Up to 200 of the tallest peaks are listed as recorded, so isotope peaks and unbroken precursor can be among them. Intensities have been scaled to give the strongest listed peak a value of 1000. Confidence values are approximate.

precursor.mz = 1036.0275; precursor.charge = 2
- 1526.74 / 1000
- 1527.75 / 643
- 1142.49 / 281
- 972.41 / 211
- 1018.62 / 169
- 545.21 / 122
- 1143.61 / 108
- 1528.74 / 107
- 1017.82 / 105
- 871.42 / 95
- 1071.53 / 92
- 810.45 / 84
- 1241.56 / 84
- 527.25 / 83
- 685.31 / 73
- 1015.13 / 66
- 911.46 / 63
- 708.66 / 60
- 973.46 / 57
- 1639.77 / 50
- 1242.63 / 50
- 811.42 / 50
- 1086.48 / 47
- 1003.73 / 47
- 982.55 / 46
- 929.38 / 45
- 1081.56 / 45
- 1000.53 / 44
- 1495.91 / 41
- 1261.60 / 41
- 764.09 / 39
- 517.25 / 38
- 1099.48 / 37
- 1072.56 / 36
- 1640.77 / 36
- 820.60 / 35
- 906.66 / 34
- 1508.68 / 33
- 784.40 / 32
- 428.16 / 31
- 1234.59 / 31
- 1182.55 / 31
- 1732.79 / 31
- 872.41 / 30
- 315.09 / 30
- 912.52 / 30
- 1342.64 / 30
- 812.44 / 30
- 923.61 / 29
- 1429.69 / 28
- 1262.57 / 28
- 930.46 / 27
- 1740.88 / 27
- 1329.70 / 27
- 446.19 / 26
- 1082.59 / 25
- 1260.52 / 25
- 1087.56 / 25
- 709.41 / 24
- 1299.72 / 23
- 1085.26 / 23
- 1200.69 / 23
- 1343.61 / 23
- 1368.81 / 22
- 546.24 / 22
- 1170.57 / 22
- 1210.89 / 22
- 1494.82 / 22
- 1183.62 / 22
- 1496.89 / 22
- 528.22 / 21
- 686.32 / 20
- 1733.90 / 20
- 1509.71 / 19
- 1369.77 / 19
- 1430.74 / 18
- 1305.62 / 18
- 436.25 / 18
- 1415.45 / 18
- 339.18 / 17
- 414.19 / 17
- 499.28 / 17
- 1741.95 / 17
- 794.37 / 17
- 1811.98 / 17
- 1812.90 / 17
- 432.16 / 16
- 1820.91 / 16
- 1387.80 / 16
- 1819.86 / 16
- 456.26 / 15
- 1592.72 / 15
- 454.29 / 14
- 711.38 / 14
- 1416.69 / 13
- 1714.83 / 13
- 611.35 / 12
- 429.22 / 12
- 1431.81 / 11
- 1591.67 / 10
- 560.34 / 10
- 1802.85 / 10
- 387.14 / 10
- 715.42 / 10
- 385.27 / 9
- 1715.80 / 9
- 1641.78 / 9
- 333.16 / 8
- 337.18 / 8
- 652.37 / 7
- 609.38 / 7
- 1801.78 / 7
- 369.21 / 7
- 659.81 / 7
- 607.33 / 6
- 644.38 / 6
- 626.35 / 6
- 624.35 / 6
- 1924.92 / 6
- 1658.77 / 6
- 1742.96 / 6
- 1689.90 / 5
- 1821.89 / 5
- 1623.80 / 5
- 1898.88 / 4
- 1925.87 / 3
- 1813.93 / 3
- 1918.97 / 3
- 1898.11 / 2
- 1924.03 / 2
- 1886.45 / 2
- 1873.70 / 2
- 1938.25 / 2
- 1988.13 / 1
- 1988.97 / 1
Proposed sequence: VC[+57.0215]ATLPSTVAVTSVC[+57.0215]WSPK[+8.0142] [99%]
Formula: C84[13C]6H147N21[15N]2O28S2
Theoretical neutral mass: 2070.0369 Da
Matched intensity: 68%
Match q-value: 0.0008
Precursor neutral mass: 2070.040 Da
Order taken from the database: V1-C2, C15-W16, S17-K19
Fragment annotation:
  517.25 a(5)
  527.25 b(5)-H2O
  545.21 b(5)
  546.24 b(5) isotope
  685.31 y(5)
  686.32 y(5) isotope
  764.09 y(14)²⁺
  784.40 y(6)
  820.60 y(15)²⁺
  871.42 y(7)
  872.41 y(7) isotope
  906.66 y(17)²⁺
  911.46 b(9)-H2O
  912.52 b(9)-H2O isotope
  929.38 b(9)
  930.46 b(9) isotope
  972.41 y(8)
  973.46 y(8) isotope
  982.55 b(10)-H2O
  1000.53 b(10)
  1071.53 y(9)
  1072.56 y(9) isotope
  1081.56 b(11)-H2O
  1082.59 b(11)-H2O isotope
  1099.48 b(11)
  1142.49 y(10)
  1143.61 y(10) isotope
  1182.55 b(12)-H2O
  1183.62 b(12)-H2O isotope
  1200.69 b(12)
  1241.56 y(11)
  1242.63 y(11) isotope
  1342.64 y(12)
  1343.61 y(12) isotope
  1368.81 b(14)-H2O
  1369.77 b(14)-H2O isotope
  1429.69 y(13)
  1430.74 y(13) isotope
  1508.68 y(14)-H2O
  1526.74 y(14)
  1527.75 y(14) isotope
  1639.77 y(15)
  1640.77 y(15) isotope
  1732.79 b(16)
  1733.90 b(16) isotope
  1740.88 y(16)
  1741.95 y(16) isotope

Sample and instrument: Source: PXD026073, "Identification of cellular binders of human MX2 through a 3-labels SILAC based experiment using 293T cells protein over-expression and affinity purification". The biological source of the sample is Homo sapiens. Sample details: strain: 293T; material: cell lysate; extract: streptavidin affinity purification. enzyme=trypsin. Analysis was carried out on LTQ Orbitrap Velos. Expect fragment mass errors of up to 0.5 m/z.